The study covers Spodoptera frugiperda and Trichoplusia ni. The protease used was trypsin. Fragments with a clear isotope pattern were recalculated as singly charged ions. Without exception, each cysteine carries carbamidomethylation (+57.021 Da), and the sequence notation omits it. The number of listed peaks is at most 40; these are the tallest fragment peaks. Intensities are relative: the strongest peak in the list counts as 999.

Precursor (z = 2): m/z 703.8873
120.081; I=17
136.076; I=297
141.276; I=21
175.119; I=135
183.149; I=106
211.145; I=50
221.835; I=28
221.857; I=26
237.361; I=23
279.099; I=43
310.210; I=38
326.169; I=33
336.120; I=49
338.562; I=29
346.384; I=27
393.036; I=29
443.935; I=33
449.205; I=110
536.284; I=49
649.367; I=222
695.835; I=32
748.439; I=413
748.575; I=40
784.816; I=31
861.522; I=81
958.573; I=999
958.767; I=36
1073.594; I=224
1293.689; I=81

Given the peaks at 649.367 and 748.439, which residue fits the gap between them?
Subtraction gives 99.072, which matches the residue mass of valine (V) (99.068).

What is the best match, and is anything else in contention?
LGYDPIVLVFDR
Est. probability: 99%

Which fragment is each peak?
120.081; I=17 [Imm-F]
136.076; I=297 [Imm-Y]
141.276; I=21 [unknown]
175.119; I=135 [y1]
183.149; I=106 [internal-PI-CO]
211.145; I=50 [internal-PI]
221.835; I=28 [unknown]
221.857; I=26 [unknown]
237.361; I=23 [unknown]
279.099; I=43 [internal-YD]
310.210; I=38 [unknown]
326.169; I=33 [unknown]
336.120; I=49 [internal-GYD]
338.562; I=29 [unknown]
346.384; I=27 [unknown]
393.036; I=29 [unknown]
443.935; I=33 [unknown]
449.205; I=110 [b4]
536.284; I=49 [y4]
649.367; I=222 [y5]
695.835; I=32 [unknown]
748.439; I=413 [y6]
748.575; I=40 [unknown]
784.816; I=31 [unknown]
861.522; I=81 [y7]
958.573; I=999 [y8]
958.767; I=36 [unknown]
1073.594; I=224 [y9]
1293.689; I=81 [y11]

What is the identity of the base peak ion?
The ion y8 accounts for m/z 958.573: the last 8 residues (PIVLVFDR), charge 1+.

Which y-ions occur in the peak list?
y1, y4, y5, y6, y7, y8, y9 and y11.

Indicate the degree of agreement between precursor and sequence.
The calculated m/z is 703.8876, so the error is -0.4 ppm.